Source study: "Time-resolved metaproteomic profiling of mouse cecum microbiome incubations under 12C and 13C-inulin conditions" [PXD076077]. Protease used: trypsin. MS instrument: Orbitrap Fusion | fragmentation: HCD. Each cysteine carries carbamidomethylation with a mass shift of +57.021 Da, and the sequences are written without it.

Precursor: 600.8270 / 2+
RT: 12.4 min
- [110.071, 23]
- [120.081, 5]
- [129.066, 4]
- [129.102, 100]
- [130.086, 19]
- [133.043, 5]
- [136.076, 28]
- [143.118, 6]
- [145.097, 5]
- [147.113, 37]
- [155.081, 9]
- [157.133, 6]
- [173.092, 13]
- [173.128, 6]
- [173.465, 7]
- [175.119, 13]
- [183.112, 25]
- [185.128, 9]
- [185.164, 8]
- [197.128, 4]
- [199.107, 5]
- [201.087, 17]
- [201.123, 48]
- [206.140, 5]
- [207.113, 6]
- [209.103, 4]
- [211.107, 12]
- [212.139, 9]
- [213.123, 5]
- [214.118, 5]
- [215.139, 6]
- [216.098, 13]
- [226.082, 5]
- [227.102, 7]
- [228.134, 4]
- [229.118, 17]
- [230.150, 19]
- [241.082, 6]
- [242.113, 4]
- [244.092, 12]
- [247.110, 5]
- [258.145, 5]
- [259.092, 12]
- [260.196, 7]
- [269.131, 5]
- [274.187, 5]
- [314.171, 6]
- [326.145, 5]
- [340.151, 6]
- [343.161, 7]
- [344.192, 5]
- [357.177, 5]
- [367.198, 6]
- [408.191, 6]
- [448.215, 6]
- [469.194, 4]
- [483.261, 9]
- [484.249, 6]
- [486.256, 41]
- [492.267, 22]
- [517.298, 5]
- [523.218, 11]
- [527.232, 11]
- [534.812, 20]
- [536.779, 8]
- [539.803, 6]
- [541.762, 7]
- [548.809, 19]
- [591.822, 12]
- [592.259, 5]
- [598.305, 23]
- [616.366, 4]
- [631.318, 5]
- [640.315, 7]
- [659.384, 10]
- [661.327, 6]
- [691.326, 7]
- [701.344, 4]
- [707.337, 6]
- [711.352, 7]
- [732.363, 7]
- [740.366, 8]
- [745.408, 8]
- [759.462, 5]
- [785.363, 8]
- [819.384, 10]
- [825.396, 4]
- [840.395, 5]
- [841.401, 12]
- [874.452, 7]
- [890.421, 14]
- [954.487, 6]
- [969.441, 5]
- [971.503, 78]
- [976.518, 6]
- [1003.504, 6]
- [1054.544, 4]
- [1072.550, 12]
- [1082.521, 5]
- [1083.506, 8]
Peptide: KTPEEVEQLK
Match confidence: 99%
Formula: C52H89N13O19; Theoretical neutral mass: 1199.6398 Da; Mass error: -0.3 ppm; Matched intensity: 34%; Cleavages seen: 8 of 9; Neutral mass: 1199.639 Da; Order taken from the database: E7-Q8
Assignments:
147.113  y1 +K
260.196  y2 +L
517.298  y4 +EQ
616.366  y5 +V
745.408  y6 +E
874.452  y7 +E
971.503  y8 +P
486.256  y8++
1072.550  y9 +T
536.779  y9++
230.150  b2 +KT
1054.544  b9
129.102  y1-H2O
130.086  y1-NH3
212.139  b2-H2O
213.123  b2-NH3
591.822  parent-H2O++
357.177  int. VEQ